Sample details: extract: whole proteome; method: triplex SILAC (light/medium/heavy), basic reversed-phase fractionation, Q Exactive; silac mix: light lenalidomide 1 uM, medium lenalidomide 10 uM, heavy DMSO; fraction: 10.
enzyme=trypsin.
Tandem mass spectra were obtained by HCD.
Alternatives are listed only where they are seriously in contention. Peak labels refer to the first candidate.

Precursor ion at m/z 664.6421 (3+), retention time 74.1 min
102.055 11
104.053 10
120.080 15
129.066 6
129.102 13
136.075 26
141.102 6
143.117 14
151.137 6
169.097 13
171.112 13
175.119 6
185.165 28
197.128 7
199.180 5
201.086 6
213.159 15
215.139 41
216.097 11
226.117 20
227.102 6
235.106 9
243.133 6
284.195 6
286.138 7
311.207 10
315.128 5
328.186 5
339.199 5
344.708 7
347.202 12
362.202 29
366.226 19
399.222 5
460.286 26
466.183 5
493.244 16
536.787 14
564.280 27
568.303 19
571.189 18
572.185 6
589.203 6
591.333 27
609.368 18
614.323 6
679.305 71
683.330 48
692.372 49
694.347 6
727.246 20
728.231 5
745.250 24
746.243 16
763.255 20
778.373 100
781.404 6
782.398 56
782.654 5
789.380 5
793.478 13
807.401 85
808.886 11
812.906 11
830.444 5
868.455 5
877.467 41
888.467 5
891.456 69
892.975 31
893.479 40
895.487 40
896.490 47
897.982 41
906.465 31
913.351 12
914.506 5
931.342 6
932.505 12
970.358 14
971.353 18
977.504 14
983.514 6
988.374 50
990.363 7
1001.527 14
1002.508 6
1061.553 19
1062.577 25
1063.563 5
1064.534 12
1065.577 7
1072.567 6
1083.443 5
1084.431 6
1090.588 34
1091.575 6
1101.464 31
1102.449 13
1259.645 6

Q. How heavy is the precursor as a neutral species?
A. 1990.904 Da, where the mass equals 3 times (m/z − 1.00728).

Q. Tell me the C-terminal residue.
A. Lysine, i.e. K.

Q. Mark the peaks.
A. 362.20 y3; 493.24 y4; 564.28 y5; 679.31 y6; 778.37 y7; 891.46 y8; 1061.55 y10; 201.09 b2; 315.13 b3; 589.20 b5; 763.26 b7; 931.34 b9; 988.37 b10; 1101.46 b11; 129.10 y1-H2O; 571.19 b5-H2O; 572.19 b5-NH3; 745.25 b7-H2O; 746.24 b7-NH3; 913.35 b9-H2O; 970.36 b10-H2O; 971.35 b10-NH3; 1083.44 b11-H2O; 1084.43 b11-NH3; 102.06 a1; 226.12 internal-PAG; 284.20 internal-GIL; 286.14 internal-VDA; 328.19 internal-LVD; 339.20 internal-PAGI; 399.22 internal-LVDA; 104.05 Imm-M

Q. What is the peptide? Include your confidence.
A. EANNC[+57.0215]SSPAGILVDAMSQK
ID confidence: 99%

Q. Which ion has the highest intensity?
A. What appears at m/z 778.373 is y7, namely the last 7 residues (VDAMSQK), charge 1+.

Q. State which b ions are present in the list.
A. b2, b3, b5, b7, b9, b10 and b11.

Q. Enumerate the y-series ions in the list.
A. y3, y4, y5, y6, y7, y8 and y10.

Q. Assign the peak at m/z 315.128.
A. The m/z 315.128 peak is b3, meaning the first 3 residues (EAN), charge 1+.